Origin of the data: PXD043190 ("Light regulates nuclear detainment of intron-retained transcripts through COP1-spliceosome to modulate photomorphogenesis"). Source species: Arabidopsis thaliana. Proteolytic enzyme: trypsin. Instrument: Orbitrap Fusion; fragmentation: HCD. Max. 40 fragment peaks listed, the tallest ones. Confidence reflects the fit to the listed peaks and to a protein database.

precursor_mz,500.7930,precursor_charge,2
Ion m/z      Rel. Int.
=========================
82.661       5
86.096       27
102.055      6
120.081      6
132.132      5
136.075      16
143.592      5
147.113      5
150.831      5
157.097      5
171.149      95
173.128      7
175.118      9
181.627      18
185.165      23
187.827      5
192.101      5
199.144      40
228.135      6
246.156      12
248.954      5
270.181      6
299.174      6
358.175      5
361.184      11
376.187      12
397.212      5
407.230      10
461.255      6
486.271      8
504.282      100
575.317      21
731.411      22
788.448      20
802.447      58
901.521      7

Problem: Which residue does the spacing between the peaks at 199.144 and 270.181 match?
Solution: They sit 71.037 apart, and that matches alanine (A) (residue mass 71.037).

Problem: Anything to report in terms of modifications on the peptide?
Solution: No reportable modification.

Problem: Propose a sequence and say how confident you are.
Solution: VVAGVAPPYK, confident, 99%

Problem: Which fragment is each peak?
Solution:
m/z 136.075: immonium Y
m/z 147.113: y(1)
m/z 157.097: internal-GV
m/z 171.149: a(2)
m/z 199.144: b(2)
m/z 228.135: internal-VAG
m/z 270.181: b(3)
m/z 299.174: internal-AGVA
m/z 358.175: internal-PPY
m/z 407.230: y(3)
m/z 486.271: y(4)-H2O
m/z 504.282: y(4)
m/z 575.317: y(5)
m/z 731.411: y(7)
m/z 802.447: y(8)
m/z 901.521: y(9)

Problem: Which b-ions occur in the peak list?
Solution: b2 and b3.

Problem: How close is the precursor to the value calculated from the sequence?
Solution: The calculated m/z comes out at 500.7949, for an error of -3.9 ppm.

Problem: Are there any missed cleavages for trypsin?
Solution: Zero missed sites.

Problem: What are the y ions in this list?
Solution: y1, y3, y4, y5, y7, y8 and y9.